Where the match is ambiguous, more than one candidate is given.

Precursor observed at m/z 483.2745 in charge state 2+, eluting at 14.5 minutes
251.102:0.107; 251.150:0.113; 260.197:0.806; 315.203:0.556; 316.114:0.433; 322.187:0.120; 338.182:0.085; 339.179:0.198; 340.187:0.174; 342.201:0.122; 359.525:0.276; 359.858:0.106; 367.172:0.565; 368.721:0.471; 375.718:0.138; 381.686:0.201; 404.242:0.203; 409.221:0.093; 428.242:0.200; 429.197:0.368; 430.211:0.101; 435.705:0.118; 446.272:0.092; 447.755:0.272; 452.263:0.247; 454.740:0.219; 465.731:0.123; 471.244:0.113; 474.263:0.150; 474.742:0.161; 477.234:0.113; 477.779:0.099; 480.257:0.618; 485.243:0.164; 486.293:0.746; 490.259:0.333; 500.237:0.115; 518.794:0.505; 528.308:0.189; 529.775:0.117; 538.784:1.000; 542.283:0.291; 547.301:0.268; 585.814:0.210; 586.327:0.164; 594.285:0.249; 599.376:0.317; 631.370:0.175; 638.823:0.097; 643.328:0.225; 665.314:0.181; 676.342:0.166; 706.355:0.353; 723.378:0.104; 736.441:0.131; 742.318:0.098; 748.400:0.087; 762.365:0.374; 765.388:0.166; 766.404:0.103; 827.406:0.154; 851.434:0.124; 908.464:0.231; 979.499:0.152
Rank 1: ASAHIPELK
Certainty: 0.99
Formula: C43H72N12O13 | Theoretical neutral mass: 964.5342 Da | Explained intensity: 36% | Cleavages seen: 6 of 8 | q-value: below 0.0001 | Precursor neutral mass: 964.534 Da
What each peak is:
ion	m/z
y2	260.197
internal AHI	322.187
a4	339.179
internal IPE	340.187
b4	367.172
y6^2+	368.721
y7^2+	404.242
internal SAHI	409.221
y8^2+	447.755
a5	452.263
prec-H2O^2+	474.263
b5	480.257
y4	486.293
y5	599.376
b7	706.355
y6	736.441
Likely interfering peptide: IIDEAIAEPAGGAHRDPAK (4+), giving y3 315.203, b3 342.201, b4 471.244, b5 542.283, y5 586.327, y9 908.464

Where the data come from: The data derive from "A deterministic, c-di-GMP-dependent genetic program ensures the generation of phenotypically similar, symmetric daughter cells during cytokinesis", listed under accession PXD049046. The sample material stems from Myxococcus xanthus. The study asks how the diguanylate cyclase DmxA is recruited to the cell division site in Myxococcus xanthus and how its cytokinesis-timed c-di-GMP burst yields phenotypically similar daughter cells. Proximity labelling with miniTurbo-tagged baits (DmxA, FtsK) versus an sfGFP-miniTurbo control was used in cephalexin-treated cells to find divisome partners. Experimental condition: material: cells; treatment: biotin 100 µM and cephalexin 35 µg/ml; time: 4 h; medium: 1% CTT liquid medium; extract: streptavidin enrichment of biotinylated proteins, on-bead tryptic digest. Cleavage enzyme: trypsin. Recorded with HCD fragmentation (instrument: Orbitrap Exploris 480).